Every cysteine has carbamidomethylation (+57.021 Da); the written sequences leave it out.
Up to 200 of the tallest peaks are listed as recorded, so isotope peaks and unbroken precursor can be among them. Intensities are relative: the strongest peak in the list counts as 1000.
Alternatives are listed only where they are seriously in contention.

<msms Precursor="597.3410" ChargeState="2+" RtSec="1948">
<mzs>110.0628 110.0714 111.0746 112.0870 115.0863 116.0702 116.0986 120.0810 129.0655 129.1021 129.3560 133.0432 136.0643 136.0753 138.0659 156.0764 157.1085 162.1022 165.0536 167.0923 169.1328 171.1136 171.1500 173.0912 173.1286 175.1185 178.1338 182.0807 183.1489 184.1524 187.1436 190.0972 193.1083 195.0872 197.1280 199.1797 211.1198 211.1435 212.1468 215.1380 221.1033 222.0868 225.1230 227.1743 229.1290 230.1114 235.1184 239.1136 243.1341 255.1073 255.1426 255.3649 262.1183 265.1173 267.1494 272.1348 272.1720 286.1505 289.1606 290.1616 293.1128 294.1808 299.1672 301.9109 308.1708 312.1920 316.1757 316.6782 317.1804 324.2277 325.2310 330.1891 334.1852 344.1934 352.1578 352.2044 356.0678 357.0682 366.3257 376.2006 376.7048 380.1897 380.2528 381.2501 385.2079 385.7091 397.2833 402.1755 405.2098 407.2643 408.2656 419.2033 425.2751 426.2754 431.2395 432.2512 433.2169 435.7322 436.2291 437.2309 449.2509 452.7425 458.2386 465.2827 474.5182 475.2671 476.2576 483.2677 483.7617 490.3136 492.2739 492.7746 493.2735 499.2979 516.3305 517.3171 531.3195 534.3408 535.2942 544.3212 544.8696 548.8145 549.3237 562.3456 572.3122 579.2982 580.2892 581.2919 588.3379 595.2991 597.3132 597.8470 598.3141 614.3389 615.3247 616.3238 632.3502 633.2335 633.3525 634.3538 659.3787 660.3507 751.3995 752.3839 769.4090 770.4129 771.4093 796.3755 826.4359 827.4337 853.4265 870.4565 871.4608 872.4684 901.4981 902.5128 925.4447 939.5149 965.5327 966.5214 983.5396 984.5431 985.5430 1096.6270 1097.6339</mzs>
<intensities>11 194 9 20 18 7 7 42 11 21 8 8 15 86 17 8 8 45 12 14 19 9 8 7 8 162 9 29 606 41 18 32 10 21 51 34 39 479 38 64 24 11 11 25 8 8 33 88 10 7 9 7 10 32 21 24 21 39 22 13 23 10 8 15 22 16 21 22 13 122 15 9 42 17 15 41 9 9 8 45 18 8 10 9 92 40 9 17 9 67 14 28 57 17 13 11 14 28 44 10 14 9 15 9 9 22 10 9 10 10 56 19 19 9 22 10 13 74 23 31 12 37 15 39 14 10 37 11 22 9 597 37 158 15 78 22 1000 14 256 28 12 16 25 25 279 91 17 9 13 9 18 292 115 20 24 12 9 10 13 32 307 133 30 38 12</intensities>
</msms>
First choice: PILTHPVFNR
P(correct): 99%
PTMs: none
Chemical formula: C56H88N16O13
Theoretical neutral mass: 1192.6717 Da
Error: -3.5 ppm
Share of listed intensity explained: 72%
Cleavages seen: 9 of 9
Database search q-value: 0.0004
Order not shown by the fragments: none
Fragment annotation: 110.0714 [imm H] | 111.0746 [imm H 13C] | 112.0870 [imm R-NH3] | 120.0810 [imm F] | 157.1085 [y1-H2O] | 169.1328 [PV-CO internal] | 175.1185 [y1] | 183.1489 [a2] | 184.1524 [a2 13C] | 187.1436 [LT-CO internal] | 197.1280 [PV internal] | 199.1797 [IL-CO internal] | 211.1198 [TH-CO internal] | 211.1435 [b2] | 212.1468 [b2 13C] | 215.1380 [LT internal] | 221.1033 [TH-H2O internal] | 227.1743 [IL internal] | 235.1184 [HP internal] | 239.1136 [TH internal] | 262.1183 [FN internal] | 272.1348 [y2-NH3] | 289.1606 [y2] | 316.6782 [y5 2+] | 317.1804 [y5 2+ 13C] | 324.2277 [b3] | 325.2310 [b3 13C] | 334.1852 [HPV internal] | 344.1934 [PVF internal] | 385.2079 [y6 2+] | 385.7091 [y6 2+ 13C] | 397.2833 [a4] | 407.2643 [b4-H2O] | 408.2656 [b4-H2O 13C] | 419.2033 [y3-NH3] | 425.2751 [b4] | 426.2754 [b4 13C] | 435.7322 [y7 2+] | 436.2291 [y3] | 437.2309 [y3 13C] | 449.2509 [LTHP internal] | 458.2386 [PVFN internal] | 465.2827 [ILTH internal] | 483.2677 [y8-H2O 2+] | 483.7617 [y8-NH3 2+] | 492.2739 [y8 2+] | 492.7746 [y8 2+ 13C] | 493.2735 [y8 2+ 13C2] | 535.2942 [y4] | 544.3212 [b5-H2O] | 548.8145 [y9 2+] | 588.3379 [parent-H2O 2+] | 615.3247 [y5-NH3] | 616.3238 [y5-NH3 13C] | 632.3502 [y5] | 633.3525 [y5 13C] | 634.3538 [y5 13C2] | 752.3839 [y6-NH3] | 769.4090 [y6] | 770.4129 [y6 13C] | 771.4093 [y6 13C2] | 853.4265 [y7-NH3] | 870.4565 [y7] | 871.4608 [y7 13C] | 872.4684 [y7 13C2] | 965.5327 [y8-H2O] | 966.5214 [y8-NH3] | 983.5396 [y8] | 984.5431 [y8 13C] | 985.5430 [y8 13C2] | 1096.6270 [y9] | 1097.6339 [y9 13C]

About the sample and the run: Proteins were cut into peptides with trypsin. Recorded with HCD fragmentation (instrument: Q Exactive).